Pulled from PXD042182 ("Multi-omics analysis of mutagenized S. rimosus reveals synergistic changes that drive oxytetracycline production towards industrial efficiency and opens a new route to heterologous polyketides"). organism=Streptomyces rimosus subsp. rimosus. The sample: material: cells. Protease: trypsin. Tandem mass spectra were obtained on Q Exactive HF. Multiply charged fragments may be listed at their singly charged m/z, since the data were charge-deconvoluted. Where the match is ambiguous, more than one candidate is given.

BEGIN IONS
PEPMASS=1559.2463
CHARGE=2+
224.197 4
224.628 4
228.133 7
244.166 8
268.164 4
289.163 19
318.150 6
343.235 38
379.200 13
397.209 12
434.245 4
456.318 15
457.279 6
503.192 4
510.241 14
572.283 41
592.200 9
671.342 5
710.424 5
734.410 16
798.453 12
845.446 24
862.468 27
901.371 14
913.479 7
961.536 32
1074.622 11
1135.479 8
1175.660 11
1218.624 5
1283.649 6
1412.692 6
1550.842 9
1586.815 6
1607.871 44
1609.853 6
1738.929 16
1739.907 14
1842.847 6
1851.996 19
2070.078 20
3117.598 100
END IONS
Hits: {"[-17.0265]-QVVSMSGDGGFSMLMGDFLTLVQYDLPVK": "confident, 99%"}
Modifications: cyclisation to pyroglutamate on the N-terminus; Calculated monoisotopic mass: 3116.4909 Da; Error: -4.1 ppm; Bonds covered: 15 of 28; Protein's organism: Streptomyces rimosus; Neutral mass: 3116.478 Da
Fragment ions: y14 1607.871; y3 343.235; y8 961.536; y7 862.468; y7-17 845.446; y18 2070.078; y16 1851.996; y6 734.410; y15 1738.929; y4 456.318; b10 901.371; b5-18 510.241; b4-18 379.200; b4 397.209; y10 1175.660; y9 1074.622; y13 1550.842; b12 1135.479; int VQ 228.133; int VSM 318.150